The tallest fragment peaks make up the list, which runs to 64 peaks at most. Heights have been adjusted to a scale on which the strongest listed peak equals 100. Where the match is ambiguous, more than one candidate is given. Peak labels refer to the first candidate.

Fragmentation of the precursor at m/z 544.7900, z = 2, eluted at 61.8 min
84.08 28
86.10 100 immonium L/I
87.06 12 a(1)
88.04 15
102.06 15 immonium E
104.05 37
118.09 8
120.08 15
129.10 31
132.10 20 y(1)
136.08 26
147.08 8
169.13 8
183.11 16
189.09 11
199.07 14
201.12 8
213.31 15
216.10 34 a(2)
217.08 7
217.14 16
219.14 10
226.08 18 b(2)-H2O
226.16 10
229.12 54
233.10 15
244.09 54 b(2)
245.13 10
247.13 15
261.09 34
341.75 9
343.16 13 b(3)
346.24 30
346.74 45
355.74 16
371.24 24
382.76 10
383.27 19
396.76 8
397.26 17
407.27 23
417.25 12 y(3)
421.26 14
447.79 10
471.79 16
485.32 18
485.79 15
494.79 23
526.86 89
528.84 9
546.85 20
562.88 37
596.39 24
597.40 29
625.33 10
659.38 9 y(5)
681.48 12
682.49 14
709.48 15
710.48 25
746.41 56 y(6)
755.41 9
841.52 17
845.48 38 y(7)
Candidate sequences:
1. NEVSIEERL | 0.99
Mass error: +13.3 ppm; Matched intensity: 27%; Bonds covered: 5 of 8; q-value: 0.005; Measured neutral mass: 1087.565 Da; Residues whose order the peaks leave open: N1-E2, I5-E6, E7-R8

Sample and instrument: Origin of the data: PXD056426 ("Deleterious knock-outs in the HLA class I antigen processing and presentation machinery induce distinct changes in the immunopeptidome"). Sample organism: Homo sapiens. Sample conditions: strain: HAP1; material: cultured cells; extract: HLA class I immunopeptides (W6/32 immunoprecipitation). Peptides analyzed as is, no protease digest. Fragment spectra were generated by HCD and measured on Q Exactive HF.